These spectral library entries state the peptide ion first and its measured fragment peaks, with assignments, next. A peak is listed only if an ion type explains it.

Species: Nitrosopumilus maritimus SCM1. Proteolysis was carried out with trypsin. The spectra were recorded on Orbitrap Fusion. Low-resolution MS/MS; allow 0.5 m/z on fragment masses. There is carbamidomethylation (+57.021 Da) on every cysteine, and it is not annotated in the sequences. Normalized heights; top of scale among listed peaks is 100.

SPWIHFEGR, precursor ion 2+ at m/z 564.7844
120.07	21	immonium F
157.08	28	a2 or y1-H2O
159.10	36	immonium W
185.15	14	b2
232.22	17	y2
323.24	27	y5++
361.20	9	y3
371.21	48	b3
372.24	11	b3 M+1
472.76	14	y7++
484.30	9	b4
508.33	33	y4
509.31	10	y4 M+1
521.33	27	y8++
555.84	9	precursor-H2O++
645.37	100	y5
646.37	32	y5 M+1
758.47	49	y6
759.41	26	y6 M+1
944.52	32	y7
945.52	22	y7 M+1
Confidence: secure

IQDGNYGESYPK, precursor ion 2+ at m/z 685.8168
129.14	8	y1-H2O
136.08	6	immonium Y
147.15	7	y1
225.11	15	b2-NH3
242.20	29	b2
244.19	44	y2
357.15	9	b3
397.20	6	b4-NH3
407.23	12	y3
422.27	6	y7++
494.26	14	y4
620.29	21	y11-H2O++
623.34	6	y5
629.33	7	y11++
680.33	28	y6
681.31	11	y6 M+1
843.42	18	y7
844.45	7	y7 M+1
1014.50	26	y9
1015.51	13	y9 M+1
1111.53	7	y10-H2O
1129.48	100	y10
1130.51	60	y10 M+1
1240.54	14	y11-NH3
1241.66	9	y11-NH3 M+1
1257.58	9	y11
1258.58	6	y11 M+1
Confidence: secure

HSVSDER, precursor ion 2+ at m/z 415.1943
175.07	54	y1
206.96	34	b2-H2O
225.15	74	b2
304.21	100	y2
324.32	19	b3
526.25	47	b5
605.18	57	y5
692.61	40	y6
Confidence: secure

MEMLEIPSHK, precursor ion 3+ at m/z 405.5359
110.21	29	immonium H
129.21	19	y1-H2O
147.21	16	y1
233.19	28	a2
234.69	20	y4++
243.20	36	b2-H2O
261.14	64	b2
266.26	17	y2-H2O
284.27	33	y2
371.28	26	y3
374.24	26	b6++ or b3-H2O
392.19	44	b3
450.31	16	y4-H2O
468.34	100	y4
469.32	26	y4 M+1
505.28	13	b4
581.42	19	y5
710.44	13	y6
Confidence: secure